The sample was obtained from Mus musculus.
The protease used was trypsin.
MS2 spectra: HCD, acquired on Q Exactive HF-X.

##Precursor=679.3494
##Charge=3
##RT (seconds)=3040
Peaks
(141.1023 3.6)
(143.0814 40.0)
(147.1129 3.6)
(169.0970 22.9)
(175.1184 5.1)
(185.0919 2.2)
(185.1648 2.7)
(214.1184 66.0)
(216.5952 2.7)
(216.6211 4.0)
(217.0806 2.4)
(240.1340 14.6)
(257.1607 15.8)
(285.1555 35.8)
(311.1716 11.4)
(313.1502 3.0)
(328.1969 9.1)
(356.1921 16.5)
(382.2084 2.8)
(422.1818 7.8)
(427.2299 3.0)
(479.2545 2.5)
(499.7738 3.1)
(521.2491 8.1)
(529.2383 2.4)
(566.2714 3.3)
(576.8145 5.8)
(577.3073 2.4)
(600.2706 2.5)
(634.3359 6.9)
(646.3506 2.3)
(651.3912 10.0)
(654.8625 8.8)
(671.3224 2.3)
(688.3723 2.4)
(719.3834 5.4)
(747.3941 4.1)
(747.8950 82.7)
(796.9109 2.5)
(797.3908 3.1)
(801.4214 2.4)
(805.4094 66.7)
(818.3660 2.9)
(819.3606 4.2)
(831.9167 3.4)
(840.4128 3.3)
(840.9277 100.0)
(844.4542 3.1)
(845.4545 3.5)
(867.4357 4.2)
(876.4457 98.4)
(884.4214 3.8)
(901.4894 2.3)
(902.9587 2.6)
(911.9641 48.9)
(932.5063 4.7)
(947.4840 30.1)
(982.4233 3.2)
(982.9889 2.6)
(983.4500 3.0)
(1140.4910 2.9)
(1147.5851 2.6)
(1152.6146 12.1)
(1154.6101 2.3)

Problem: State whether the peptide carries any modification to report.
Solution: No modifications to list.

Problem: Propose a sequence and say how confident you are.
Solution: AAAAAADGERPGPGPLLVGCSR (prob. 0.99)

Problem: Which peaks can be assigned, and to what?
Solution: 143.0814 = b2; 175.1184 = y1; 214.1184 = b3; 257.1607 = a4; 285.1555 = b4; 328.1969 = a5; 356.1921 = b5; 422.1818 = y4; 427.2299 = b6; 499.7738 = y10++; 521.2491 = y5; 576.8145 = y12++; 634.3359 = y6; 646.3506 = y13-NH3++; 654.8625 = y13++; 719.3834 = y14++; 747.8950 = y15++; 805.4094 = y16++; 831.9167 = y17-H2O++; 840.9277 = y17++; 867.4357 = y18-H2O++; 876.4457 = y18++; 884.4214 = b10; 901.4894 = y9; 902.9587 = y19-H2O++; 911.9641 = y19++; 947.4840 = y20++; 1152.6146 = y12